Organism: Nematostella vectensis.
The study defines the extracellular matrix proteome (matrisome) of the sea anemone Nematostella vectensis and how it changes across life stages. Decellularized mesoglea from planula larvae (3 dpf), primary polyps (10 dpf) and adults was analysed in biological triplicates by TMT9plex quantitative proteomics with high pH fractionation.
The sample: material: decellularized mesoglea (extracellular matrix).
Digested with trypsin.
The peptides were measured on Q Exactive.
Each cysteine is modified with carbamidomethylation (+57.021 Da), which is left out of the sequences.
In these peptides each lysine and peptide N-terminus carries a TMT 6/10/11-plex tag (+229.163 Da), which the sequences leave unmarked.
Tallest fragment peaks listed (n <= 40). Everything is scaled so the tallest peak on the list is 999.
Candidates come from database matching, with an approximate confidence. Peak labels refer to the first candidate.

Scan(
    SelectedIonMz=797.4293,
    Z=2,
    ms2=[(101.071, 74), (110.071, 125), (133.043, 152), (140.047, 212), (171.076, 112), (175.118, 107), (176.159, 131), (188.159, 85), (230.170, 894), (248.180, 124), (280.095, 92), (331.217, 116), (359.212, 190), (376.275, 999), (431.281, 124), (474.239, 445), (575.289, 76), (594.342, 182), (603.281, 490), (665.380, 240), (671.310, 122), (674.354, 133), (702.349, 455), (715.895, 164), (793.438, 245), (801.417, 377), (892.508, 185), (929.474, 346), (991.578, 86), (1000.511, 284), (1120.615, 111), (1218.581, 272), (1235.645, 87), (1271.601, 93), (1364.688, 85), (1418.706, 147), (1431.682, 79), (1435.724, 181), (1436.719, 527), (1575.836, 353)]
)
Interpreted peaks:
ion	m/z
y1	376.275
intact tag	230.170
b3	603.281
b4	702.349
b2	474.239
b5	801.417
b6	929.474
b7	1000.511
b8	1218.581
y4	793.438
y3	665.380
b1	359.212
y5	892.508
y2	594.342
a4	674.354
a1	331.217
y7	1120.615
y8	1235.645
y6	991.578
a3	575.289
imm Q	101.071
Call: EDEVVQAW[Dioxidation]K
Match probability: 90%
Next best: none
Molecular formula: C65[13C]8H114N14[15N]2O23 | Monoisotopic mass: 1592.8452 Da | Mass error: -0.7 ppm | Cleavages seen: 8 of 8 | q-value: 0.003 | Source protein: Spectrin beta chain (NEMVEDRAFT_v1g165235, A7S1C0) | Position in protein: 1866-1874 | Species: Nematostella vectensis | Observed mass: 1592.844 Da